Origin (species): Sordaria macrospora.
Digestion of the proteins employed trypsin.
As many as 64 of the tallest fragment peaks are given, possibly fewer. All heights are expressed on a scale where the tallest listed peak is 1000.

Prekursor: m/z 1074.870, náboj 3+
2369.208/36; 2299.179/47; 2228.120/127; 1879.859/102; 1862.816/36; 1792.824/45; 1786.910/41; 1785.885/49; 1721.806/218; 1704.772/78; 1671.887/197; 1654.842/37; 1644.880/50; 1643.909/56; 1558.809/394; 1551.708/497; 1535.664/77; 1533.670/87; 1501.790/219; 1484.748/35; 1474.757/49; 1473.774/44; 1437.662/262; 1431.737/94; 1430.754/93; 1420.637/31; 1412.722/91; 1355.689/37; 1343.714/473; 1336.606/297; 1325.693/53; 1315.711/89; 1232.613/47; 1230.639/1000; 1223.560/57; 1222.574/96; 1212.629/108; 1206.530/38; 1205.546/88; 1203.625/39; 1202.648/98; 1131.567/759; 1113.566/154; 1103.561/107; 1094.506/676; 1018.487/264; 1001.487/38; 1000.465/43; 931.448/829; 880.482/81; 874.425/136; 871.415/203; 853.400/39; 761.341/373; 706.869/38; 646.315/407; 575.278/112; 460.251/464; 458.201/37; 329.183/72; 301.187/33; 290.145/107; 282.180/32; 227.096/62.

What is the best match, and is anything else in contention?
EELDRLDFLVLSAGINTNQYGLDADGIDR (prob. 99%)

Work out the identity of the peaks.
290.145	y2
329.183	internal INT
458.201	internal NTNQ
460.251	y4
575.278	y5
646.315	y6
706.869	b12-H2O(2+)
761.341	y7
853.400	b7-H2O
871.415	b7
874.425	y8
931.448	y9
1000.465	b8-H2O
1018.487	b8
1094.506	y10
1113.566	b9-H2O
1131.567	b9
1202.648	a10
1205.546	y11-NH3
1212.629	b10-H2O
1222.574	y11
1230.639	b10
1325.693	b11-H2O
1336.606	y12
1343.714	b11
1420.637	y13-NH3
1430.754	b12
1437.662	y13
1484.748	b13-NH3
1501.790	b13
1551.708	y14
1558.809	b14
1643.909	a15
1671.887	b15
1704.772	y16-NH3
1721.806	y16
1792.824	y17
1879.859	y18

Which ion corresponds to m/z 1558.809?
For m/z 1558.809, the assignment is b14: the first 14 residues (EELDRLDFLVLSAG), charge 1+.

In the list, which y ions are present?
y2, y4, y5, y6, y7, y8, y9, y10, y11, y12, y13, y14, y16, y17 and y18.

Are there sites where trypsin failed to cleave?
Cleavage did not occur after R5; the total is 1.